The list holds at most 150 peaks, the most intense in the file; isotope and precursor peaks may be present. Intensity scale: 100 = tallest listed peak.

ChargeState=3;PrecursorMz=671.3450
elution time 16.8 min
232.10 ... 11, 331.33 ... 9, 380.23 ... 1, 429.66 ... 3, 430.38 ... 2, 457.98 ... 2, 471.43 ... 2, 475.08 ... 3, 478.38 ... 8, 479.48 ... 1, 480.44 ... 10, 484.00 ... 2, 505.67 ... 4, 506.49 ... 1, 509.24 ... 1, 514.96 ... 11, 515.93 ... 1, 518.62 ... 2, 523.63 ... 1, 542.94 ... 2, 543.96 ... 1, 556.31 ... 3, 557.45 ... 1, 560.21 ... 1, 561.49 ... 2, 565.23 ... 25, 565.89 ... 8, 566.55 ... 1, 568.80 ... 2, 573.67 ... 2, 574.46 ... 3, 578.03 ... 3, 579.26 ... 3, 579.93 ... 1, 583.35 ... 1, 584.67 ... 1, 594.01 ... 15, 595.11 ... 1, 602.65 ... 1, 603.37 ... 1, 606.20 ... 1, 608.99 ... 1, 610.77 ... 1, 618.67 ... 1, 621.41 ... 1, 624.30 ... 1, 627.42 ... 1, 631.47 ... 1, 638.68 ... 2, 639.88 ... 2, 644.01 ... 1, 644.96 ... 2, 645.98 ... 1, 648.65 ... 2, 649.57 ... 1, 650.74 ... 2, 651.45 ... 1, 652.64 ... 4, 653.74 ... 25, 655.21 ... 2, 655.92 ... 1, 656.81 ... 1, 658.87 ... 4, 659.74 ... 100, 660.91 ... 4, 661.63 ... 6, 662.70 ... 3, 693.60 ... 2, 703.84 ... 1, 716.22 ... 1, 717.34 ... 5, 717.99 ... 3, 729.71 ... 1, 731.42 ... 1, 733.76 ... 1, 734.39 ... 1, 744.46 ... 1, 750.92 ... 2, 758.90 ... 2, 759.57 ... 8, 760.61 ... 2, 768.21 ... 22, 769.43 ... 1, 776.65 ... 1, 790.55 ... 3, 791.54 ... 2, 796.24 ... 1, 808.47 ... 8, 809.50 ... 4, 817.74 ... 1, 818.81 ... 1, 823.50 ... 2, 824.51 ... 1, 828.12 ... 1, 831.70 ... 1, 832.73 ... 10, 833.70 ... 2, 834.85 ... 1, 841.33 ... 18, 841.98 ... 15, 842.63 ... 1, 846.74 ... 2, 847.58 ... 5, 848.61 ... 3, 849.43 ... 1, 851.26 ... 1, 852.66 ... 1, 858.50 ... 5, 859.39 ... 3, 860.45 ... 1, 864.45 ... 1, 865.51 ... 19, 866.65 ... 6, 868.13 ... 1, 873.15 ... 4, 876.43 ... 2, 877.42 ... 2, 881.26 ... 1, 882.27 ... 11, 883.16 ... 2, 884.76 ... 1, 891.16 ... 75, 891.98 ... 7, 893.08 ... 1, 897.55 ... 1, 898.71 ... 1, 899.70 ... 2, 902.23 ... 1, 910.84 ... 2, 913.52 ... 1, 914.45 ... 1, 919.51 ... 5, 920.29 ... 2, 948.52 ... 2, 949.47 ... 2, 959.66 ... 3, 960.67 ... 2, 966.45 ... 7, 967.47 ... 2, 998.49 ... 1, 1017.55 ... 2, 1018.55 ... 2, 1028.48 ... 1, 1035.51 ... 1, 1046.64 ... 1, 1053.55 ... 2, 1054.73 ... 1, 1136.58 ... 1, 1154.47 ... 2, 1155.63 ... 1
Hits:
- RGEAFVVVTSTGDNTFVGR	0.99
Mods: none
Molecular formula: C87H138N26O29
Mass error: +0.4 ppm
Matched intensity: 46%
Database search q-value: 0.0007
Neutral mass: 2011.013 Da
Stretches of unproven order: R1-V7, D13-T15, G18-R19
Fragment assignments: [(232.10, "y_2 +GR"), (331.33, "y_3 +V"), (478.38, "y_4 +F"), (808.47, "y_7 +DNT"), (865.51, "y_8 +G"), (966.45, "y_9 +T"), (1053.55, "y_10 +S"), (1154.47, "y_11 +T"), (578.03, "y_11^2+"), (759.57, "b_7"), (858.50, "b_8 +V"), (959.66, "b_9 +T"), (480.44, "b_9^2+"), (574.46, "b_11^2+ +ST"), (768.21, "b_15^2+"), (891.16, "b_17^2+ +FV"), (790.55, "y_7-H2O"), (847.58, "y_8-H2O"), (514.96, "b_10-H2O^2+"), (565.23, "b_11-H2O^2+"), (594.01, "b_12-H2O^2+"), (832.73, "b_16-H2O^2+"), (882.27, "b_17-H2O^2+"), (479.48, "y_4 isotope"), (760.61, "b_7 isotope"), (809.50, "y_7 isotope"), (848.61, "y_8-H2O isotope"), (859.39, "b_8 isotope"), (866.65, "y_8 isotope"), (960.67, "b_9 isotope"), (967.47, "y_9 isotope"), (1054.73, "y_10 isotope"), (1155.63, "y_11 isotope")]

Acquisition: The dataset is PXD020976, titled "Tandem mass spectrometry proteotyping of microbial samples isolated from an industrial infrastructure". Protease used: trypsin. Note that the instrument was LTQ Orbitrap. Fragments were measured at unit resolution, so match them within 0.5 m/z.